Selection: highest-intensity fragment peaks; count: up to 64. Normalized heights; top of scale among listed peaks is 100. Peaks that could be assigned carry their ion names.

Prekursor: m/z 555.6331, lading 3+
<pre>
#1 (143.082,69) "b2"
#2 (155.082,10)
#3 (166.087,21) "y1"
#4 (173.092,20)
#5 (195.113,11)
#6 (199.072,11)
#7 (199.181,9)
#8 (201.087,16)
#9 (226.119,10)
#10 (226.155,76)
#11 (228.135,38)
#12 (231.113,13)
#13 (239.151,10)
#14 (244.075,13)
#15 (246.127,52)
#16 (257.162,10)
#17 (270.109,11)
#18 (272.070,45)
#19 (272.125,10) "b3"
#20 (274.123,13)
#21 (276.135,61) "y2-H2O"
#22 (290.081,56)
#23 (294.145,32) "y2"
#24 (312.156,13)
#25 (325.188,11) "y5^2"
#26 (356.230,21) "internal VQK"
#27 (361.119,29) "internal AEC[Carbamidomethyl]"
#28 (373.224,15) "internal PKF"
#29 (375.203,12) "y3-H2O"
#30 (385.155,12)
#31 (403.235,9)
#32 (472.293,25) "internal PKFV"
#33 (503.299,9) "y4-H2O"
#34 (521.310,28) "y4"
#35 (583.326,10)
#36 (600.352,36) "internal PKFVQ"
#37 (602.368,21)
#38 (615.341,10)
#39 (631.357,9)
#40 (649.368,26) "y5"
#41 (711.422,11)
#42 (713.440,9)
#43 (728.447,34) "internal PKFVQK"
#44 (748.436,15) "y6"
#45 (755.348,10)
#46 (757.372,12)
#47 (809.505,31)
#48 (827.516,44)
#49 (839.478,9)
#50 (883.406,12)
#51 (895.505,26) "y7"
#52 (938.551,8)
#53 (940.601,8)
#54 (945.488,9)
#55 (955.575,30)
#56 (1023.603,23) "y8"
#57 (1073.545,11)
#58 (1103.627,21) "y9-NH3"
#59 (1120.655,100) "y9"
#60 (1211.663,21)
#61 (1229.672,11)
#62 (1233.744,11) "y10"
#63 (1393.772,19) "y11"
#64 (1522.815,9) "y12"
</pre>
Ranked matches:
* AAEC[Carbamidomethyl]LPKFVQKVQF (99%)
Theoretical neutral mass: 1663.8756 Da | Error: +1.1 ppm | Share of listed intensity explained: 47% | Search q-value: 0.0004 | Observed mass: 1663.877 Da | Residues the ladder does not order: K11-V12

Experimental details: Sample source (organism): Caenorhabditis elegans. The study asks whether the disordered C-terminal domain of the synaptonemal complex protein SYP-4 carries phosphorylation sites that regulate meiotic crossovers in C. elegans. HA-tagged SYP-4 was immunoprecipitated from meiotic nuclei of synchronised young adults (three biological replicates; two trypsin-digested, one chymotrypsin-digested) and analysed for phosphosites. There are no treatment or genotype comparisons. Experimental condition: strain: syp-4::ha(ie29); gfp::cosa-1(meIs8); genotype: HA-tagged SYP-4, GFP-tagged COSA-1; material: meiotic nuclei from germline; time: young adult (48 hours after L1); medium: peptone-enriched nematode growth medium with E. coli OP50; treatment: bait: anti-HA antibody (SYP-4::HA); extract: anti-HA immunoprecipitation, in-gel digestion. The digesting enzyme was chymotrypsin.